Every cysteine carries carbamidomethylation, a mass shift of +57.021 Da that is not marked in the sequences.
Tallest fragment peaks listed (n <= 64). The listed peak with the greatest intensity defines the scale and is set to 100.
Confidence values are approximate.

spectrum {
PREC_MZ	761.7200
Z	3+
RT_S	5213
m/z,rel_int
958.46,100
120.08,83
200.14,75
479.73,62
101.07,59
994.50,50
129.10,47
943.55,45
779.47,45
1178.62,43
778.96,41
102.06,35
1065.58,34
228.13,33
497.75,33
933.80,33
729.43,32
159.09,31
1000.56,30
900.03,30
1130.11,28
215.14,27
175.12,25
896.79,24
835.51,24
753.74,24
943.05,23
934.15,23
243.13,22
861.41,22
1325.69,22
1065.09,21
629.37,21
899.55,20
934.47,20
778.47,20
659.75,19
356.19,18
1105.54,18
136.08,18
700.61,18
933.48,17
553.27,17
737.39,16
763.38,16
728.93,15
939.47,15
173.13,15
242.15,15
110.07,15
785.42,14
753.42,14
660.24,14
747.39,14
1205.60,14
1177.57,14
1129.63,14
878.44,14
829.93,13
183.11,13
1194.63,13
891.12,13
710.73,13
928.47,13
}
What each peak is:
175.12  y1+ +R
861.41  y8+
958.46  y9+ +P
479.73  y9++
1105.54  y10+ +F
553.27  y10++
737.39  b6+
994.50  b8+ +QE
497.75  b8++
1178.62  b10+ +LA
1325.69  b11+ +F
878.44  y16-H2O++
356.19  int. QVQ
101.07  imm. Q
102.06  imm. E
120.08  imm. F
Potential peptides:
* (pyro)-QIERQVQELAFPGSAQDVER | high
Mods: cyclisation to pyroglutamate on the N-terminus
Chemical formula: C98H155N29O34
Error: +4.0 ppm
Bond coverage: 6 of 19
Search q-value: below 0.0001
Residues whose order the peaks leave open: Q1-V6, Q7-E8, L9-A10, G13-E19

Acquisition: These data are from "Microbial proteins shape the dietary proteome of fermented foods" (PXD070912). Recorded for this sample: material: tempeh; extract: SDS lysate, S-Trap tryptic peptides. The protease used was trypsin. Mass spectrometer: Orbitrap Exploris 480. Fragmentation method: HCD.